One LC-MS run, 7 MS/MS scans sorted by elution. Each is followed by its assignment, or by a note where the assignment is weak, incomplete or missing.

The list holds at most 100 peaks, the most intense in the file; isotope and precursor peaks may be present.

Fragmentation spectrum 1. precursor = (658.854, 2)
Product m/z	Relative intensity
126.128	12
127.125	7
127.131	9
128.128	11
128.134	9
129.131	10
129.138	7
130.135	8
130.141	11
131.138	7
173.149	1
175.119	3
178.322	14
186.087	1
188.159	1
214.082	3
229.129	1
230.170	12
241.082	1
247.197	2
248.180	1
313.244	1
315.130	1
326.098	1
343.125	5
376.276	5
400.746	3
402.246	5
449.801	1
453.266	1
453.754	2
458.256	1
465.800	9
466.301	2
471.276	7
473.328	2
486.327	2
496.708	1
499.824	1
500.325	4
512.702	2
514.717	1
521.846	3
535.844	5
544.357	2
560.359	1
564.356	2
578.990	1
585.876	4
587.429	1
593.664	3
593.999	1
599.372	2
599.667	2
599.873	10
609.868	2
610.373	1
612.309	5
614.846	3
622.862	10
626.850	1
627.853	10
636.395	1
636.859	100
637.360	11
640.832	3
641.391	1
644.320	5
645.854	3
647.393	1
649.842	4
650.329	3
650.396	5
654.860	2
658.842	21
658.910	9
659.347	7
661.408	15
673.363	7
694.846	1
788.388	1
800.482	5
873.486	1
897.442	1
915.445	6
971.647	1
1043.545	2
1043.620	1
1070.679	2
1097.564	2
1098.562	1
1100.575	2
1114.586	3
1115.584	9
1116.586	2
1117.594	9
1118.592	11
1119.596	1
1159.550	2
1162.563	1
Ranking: none found

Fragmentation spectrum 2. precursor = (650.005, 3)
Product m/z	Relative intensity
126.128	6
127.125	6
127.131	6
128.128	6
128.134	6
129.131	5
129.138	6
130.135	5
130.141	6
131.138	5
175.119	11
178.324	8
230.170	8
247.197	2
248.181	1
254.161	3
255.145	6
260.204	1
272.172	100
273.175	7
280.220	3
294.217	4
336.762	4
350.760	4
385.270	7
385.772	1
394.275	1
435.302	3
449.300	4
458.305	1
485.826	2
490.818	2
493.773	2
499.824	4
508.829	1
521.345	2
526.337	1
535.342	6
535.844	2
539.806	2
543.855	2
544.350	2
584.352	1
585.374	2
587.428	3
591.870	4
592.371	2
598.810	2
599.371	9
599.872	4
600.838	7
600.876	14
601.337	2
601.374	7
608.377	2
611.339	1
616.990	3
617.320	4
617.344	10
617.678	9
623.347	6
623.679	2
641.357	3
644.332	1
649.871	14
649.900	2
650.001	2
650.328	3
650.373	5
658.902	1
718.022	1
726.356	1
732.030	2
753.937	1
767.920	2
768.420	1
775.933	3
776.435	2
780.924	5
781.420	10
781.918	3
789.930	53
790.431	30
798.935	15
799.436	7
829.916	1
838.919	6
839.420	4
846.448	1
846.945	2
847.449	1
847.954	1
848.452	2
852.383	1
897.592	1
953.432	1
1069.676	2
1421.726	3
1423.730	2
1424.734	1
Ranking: unknown

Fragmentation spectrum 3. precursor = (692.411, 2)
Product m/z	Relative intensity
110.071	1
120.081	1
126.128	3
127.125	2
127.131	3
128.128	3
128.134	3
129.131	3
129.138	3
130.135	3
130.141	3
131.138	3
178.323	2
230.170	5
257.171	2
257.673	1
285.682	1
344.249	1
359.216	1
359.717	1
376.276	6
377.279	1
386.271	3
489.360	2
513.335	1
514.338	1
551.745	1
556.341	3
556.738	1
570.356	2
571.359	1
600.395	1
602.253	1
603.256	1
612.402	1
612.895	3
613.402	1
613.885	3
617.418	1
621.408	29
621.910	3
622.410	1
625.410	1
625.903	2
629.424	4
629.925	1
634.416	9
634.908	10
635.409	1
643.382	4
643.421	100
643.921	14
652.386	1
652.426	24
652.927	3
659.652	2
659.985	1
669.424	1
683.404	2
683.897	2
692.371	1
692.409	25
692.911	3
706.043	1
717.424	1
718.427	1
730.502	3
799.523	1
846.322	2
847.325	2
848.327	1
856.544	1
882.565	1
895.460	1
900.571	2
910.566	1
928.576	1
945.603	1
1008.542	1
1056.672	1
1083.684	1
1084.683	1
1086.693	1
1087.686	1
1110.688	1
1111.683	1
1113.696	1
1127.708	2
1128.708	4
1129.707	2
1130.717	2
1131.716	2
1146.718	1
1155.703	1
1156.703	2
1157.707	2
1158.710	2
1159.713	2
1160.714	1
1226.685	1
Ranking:
#1 (+229.16)-RTS(+79.97)LQLK(+229.16) (prob. 70%)
#2 (+229.16)-RT(+79.97)SLQLK(+229.16) (prob. 10%)
#3 something else (prob. 20%)
Positional isomers that this scan does not fully resolve.
Peak identities, taking the likeliest candidate: tag reporter 126.128, tag reporter 127.125, tag reporter 127.131, tag reporter 128.128, tag reporter 128.134, tag reporter 129.131, tag reporter 129.138, tag reporter 130.135, tag reporter 130.141, tag reporter 131.138, cleaved tag 230.170, y1+ 376.276, y1+ 13C 377.279, b1+ 386.271, y2+ 489.360, b3-H3PO4+ 556.341, y3-NH3+ 600.395, y3+ 617.418, precursor-H3PO4++ 643.421, precursor-H3PO4++ 13C 643.921, b4-H3PO4+ 669.424, precursor-H2O++ 683.404, precursor-NH3++ 683.897, precursor++ 692.409, precursor++ 13C 692.911, y4+ 730.502, y5-H3PO4+ 799.523, b5+ 895.460, y6-H3PO4+ 900.571, b6-H3PO4+ 910.566, b6+ 1008.542

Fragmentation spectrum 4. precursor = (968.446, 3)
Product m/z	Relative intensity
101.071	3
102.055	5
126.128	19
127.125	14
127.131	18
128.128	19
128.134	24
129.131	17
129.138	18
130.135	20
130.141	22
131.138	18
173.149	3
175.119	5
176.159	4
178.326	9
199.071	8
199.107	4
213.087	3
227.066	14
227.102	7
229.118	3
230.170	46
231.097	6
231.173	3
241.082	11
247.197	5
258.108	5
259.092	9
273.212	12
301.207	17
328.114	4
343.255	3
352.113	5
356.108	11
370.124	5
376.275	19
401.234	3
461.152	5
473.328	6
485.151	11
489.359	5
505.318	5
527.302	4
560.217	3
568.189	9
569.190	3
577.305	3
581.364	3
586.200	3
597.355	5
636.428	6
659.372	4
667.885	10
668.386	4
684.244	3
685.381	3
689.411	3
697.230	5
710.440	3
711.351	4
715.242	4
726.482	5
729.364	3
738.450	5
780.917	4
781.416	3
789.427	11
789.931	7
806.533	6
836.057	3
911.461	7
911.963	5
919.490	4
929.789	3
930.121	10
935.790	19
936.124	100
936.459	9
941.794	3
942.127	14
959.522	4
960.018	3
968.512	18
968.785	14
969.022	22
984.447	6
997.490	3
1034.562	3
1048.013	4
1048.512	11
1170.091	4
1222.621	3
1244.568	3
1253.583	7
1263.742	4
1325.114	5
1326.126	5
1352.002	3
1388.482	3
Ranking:
#1 (+229.16)-APES(+79.97)DTGDEDQDQERDAVFLK(+229.16) (prob. 65%)
#2 (+229.16)-APESDT(+79.97)GDEDQDQERDAVFLK(+229.16) (prob. 30%)
Positional isomers that this scan does not fully resolve.
Peak identities, taking the likeliest candidate: immonium Q 101.071, immonium E 102.055, tag reporter 126.128, tag reporter 127.125, tag reporter 127.131, tag reporter 128.128, tag reporter 128.134, tag reporter 129.131, tag reporter 129.138, tag reporter 130.135, tag reporter 130.141, tag reporter 131.138, cleaved tag 230.170, cleaved tag 13C 231.173, a1+ 273.212, b1+ 301.207, y1+ 376.275, y2+ 489.359, b3+ 527.302, y3+ 636.428, y9-NH3++ 659.372, y9++ 667.885, y9++ 13C 668.386, b5-H3PO4+ 711.351, y11-NH3++ 780.917, y11-NH3++ 13C 781.416, y11++ 789.427, y11++ 13C 789.931, y5+ 806.533, y13++ 911.461, y13++ 13C 911.963, precursor-H3PO4+++ 935.790, b8-H3PO4+ 984.447, y15++ 997.490, y16++ 1048.013

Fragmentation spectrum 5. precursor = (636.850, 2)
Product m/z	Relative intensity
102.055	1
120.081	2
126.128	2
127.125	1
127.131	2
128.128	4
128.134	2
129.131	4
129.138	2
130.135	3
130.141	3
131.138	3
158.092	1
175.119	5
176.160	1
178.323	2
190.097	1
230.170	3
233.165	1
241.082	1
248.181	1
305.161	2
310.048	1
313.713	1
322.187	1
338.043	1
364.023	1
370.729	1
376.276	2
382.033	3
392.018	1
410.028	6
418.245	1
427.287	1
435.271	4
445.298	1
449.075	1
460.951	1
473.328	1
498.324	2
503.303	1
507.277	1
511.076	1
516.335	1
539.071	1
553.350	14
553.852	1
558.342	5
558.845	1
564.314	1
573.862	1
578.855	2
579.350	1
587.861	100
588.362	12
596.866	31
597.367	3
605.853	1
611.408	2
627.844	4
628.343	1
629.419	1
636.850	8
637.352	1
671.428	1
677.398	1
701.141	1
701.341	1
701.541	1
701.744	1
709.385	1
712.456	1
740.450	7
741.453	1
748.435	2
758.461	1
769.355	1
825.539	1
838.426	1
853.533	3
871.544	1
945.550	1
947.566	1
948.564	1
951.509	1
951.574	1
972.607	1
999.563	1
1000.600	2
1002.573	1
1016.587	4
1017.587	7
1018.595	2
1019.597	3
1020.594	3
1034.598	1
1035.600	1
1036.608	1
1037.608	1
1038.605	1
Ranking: none found

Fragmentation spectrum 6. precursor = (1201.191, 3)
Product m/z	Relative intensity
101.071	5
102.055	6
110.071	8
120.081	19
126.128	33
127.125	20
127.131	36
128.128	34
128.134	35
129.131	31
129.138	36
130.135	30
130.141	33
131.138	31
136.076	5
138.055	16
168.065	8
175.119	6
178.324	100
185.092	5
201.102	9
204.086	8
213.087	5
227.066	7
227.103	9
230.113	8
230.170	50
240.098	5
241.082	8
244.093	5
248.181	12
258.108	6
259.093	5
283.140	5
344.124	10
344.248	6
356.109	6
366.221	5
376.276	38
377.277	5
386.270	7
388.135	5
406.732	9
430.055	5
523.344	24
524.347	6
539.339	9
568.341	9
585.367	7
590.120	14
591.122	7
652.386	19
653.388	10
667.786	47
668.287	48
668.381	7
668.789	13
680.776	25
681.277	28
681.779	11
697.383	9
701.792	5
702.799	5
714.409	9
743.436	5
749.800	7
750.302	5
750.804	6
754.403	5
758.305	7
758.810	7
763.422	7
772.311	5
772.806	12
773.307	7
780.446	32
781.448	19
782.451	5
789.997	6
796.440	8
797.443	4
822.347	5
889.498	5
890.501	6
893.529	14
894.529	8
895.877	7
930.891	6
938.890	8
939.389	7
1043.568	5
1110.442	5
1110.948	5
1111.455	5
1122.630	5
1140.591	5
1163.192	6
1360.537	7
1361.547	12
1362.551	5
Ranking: none found

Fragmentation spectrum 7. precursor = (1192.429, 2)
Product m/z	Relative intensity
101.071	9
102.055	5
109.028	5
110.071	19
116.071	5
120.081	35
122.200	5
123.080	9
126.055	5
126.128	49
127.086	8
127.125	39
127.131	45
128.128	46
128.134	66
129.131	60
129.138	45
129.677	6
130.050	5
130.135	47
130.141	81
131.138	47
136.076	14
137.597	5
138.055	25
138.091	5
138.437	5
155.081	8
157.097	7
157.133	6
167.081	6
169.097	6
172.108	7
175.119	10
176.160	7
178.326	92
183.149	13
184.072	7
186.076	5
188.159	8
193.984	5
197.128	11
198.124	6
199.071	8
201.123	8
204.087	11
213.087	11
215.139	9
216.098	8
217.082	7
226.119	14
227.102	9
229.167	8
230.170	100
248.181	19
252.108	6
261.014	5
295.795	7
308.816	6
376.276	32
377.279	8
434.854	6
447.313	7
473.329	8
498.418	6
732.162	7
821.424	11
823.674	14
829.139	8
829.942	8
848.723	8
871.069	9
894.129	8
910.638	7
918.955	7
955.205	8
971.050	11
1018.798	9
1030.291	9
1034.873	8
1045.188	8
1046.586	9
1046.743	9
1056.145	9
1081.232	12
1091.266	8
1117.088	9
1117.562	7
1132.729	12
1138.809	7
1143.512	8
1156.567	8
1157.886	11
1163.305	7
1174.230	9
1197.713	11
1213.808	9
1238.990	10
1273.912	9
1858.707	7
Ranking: no confident match

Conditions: The biological material was derived from Mus musculus. The sample: strain: C57BL/6J; material: quadriceps muscle; extract: TiO2 phosphopeptide enrichment (acetyl-lysine flow-through); sex: male; mixed groups: young, aged, aged + Corylin, pooled reference. Digestion protease: trypsin. Mass spectrometer used: Orbitrap Fusion Lumos.